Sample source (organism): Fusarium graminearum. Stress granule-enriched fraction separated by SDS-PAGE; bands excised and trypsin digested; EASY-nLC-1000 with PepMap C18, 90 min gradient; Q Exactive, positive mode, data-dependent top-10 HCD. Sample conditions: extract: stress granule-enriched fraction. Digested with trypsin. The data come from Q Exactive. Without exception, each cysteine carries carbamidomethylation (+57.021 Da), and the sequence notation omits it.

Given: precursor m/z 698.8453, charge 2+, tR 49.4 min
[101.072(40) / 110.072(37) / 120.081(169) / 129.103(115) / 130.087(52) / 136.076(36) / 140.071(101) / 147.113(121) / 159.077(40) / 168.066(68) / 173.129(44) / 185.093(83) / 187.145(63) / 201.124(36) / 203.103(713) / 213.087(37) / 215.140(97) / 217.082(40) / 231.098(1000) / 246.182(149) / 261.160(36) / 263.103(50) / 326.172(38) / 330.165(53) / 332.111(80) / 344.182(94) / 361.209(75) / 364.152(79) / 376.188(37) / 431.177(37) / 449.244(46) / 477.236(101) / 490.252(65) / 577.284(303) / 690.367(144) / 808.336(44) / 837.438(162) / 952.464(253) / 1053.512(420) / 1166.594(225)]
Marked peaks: y1 = 147.113, y2 = 246.182, y3 = 361.209, y4 = 490.252, y5 = 577.284, y6 = 690.367, y7 = 837.438, y8 = 952.464, y9 = 1053.512, y10 = 1166.594, b2 = 231.098, b3 = 344.182, y1-H2O = 129.103, y1-NH3 = 130.087, b2-H2O = 213.087, b3-H2O = 326.172, a2 = 203.103, int IS-CO = 173.129, int IT-CO = 187.145, int IS = 201.124, int IT = 215.140, int TD = 217.082, int FI = 261.160, int DF = 263.103, int ITD = 330.165, int SED = 332.111, int TDF = 364.152, int DFI = 376.188, int SEDV = 431.177, int ITDF = 477.236, imm(F) = 120.081
Ranked matches:
  TEITDFISEDVK, probability 0.99
Chemical formula: C61H97N13O24
Calculated monoisotopic mass: 1395.6769 Da
Share of listed intensity explained: 91%
Cleavages seen: 10 of 11
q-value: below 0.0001
Precursor neutral mass: 1395.676 Da
Stretches of unproven order: T1-E2